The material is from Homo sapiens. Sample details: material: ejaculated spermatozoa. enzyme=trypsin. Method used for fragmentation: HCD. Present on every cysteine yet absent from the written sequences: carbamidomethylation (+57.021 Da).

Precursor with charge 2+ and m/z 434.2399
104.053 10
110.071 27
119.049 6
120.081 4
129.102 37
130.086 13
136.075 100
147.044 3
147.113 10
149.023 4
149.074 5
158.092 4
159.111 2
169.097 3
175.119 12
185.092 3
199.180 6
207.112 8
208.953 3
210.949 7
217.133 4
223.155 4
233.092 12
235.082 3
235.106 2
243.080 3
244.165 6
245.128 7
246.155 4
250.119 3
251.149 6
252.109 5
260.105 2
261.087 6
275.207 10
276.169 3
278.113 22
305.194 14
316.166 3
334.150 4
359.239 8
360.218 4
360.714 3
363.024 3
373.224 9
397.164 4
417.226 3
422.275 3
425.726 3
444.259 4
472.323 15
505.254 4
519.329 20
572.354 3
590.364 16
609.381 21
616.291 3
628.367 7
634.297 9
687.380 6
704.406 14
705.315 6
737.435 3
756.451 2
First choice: YNAPFKK
Estimated confidence: 99%
Monoisotopic mass: 866.4650 Da
Precursor error: +0.2 ppm
Matched intensity: 54%
Bond coverage: 6 of 6
Taxon: Homo sapiens
Precursor neutral mass: 866.465 Da
Annotated peaks: 120.081 = F immonium, 129.102 = y1-H2O+, 130.086 = y1-NH3+, 136.075 = Y immonium, 147.113 = y1+, 169.097 = internal AP, 217.133 = internal PF-CO, 245.128 = internal PF, 250.119 = a2+, 260.105 = b2-H2O+, 261.087 = b2-NH3+, 275.207 = y2+, 276.169 = internal FK, 278.113 = b2+, 316.166 = internal APF, 373.224 = internal PFK, 422.275 = y3+, 425.726 = precursor-NH3++, 444.259 = internal APFK, 519.329 = y4+, 590.364 = y5+, 687.380 = y6-NH3+, 704.406 = y6+